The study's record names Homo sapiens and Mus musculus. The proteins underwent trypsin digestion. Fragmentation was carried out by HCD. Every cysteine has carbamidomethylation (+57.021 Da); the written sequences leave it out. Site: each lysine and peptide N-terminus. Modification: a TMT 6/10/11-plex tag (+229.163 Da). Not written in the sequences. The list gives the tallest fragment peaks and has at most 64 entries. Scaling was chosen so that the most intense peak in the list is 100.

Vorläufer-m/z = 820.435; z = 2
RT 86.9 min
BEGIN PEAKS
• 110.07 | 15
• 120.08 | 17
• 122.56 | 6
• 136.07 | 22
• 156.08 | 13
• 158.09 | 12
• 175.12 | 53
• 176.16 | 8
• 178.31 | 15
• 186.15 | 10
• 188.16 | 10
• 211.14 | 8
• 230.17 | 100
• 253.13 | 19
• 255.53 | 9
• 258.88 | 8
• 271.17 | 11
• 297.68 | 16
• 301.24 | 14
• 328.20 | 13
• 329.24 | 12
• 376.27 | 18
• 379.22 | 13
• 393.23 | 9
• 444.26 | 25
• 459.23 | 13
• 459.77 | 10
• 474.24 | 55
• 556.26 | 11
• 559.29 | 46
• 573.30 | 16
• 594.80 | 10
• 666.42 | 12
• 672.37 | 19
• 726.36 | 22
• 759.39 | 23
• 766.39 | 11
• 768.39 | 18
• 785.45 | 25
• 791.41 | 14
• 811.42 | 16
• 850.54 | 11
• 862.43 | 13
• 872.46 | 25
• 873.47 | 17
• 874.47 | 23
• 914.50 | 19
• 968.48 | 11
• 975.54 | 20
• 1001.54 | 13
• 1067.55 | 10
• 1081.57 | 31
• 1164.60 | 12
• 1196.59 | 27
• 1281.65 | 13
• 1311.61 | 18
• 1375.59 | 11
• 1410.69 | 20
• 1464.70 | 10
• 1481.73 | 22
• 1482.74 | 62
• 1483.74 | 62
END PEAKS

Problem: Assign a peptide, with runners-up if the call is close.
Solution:
- VDDLLESYMGIR: secure, 99%

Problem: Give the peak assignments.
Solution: 230.17: cleaved tag; 175.12: y1; 559.29: b3; 1081.57: y9; 1196.59: y10; 444.26: b2; 785.45: b5; 136.07: imm Y; 726.36: y6; 914.50: b6; 672.37: b4; 1311.61: y11; 811.42: precursor-H2O^2+; 301.24: a1; 459.23: y4-NH3; 328.20: y3-NH3; 1001.54: b7; 158.09: y1-NH3; 329.24: b1; 1164.60: b8; 968.48: y8; 271.17: y2-NH3

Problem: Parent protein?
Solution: PDZ domain-containing protein GIPC1 (GIPC1, O14908, Homo sapiens), residues 268 to 279; number of other genes with the same peptide: 3.

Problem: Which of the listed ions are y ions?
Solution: y1, y6, y8, y9, y10 and y11.